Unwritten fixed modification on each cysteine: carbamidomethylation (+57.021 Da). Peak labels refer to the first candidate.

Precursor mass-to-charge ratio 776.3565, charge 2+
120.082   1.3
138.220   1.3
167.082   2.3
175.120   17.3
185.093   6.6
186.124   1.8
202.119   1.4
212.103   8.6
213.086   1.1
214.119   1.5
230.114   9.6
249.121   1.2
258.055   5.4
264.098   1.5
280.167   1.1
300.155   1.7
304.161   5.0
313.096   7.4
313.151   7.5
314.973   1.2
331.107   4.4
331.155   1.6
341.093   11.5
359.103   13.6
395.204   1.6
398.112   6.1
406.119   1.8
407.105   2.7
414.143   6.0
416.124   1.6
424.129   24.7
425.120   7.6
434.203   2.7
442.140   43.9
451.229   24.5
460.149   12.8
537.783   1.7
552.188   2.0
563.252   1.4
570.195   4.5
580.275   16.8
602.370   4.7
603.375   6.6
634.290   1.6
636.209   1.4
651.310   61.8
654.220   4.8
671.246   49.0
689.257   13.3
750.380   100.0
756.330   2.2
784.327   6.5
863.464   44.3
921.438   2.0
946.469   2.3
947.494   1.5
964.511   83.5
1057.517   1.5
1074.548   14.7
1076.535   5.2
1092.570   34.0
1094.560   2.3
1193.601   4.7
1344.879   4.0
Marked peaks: 175.120 y(1), 304.161 y(2), 451.229 y(3), 580.275 y(4), 651.310 y(5), 750.380 y(6), 863.464 y(7), 964.511 y(8), 1092.570 y(9), 258.055 b(2), 359.103 b(3), 460.149 b(4), 689.257 b(6), 434.203 y(3)-NH3, 563.252 y(4)-NH3, 634.290 y(5)-NH3, 947.494 y(8)-NH3, 537.783 y(9)-H2O 2+, 341.093 b(3)-H2O, 442.140 b(4)-H2O, 570.195 b(5)-H2O, 671.246 b(6)-H2O, 784.327 b(7)-H2O, 331.107 a(3), 202.119 int(TQ-CO), 212.103 int(TQ-H2O), 230.114 int(TQ), 300.155 int(VAE), 120.082 imm F
Ranked matches:
- CN(-nh3)TTQTIVAEFER - moderate

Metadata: organism=Verticillium dahliae JR2. Sample conditions: strain: JR2; material: mycelium; medium: potato dextrose medium; time: 72 h growth; extract: GFP-Trap affinity pull-down. Cleavage enzyme: trypsin. Spectra from Q Exactive HF. Processing: isotope clusters collapsed and converted to charge 1; other peaks left as measured.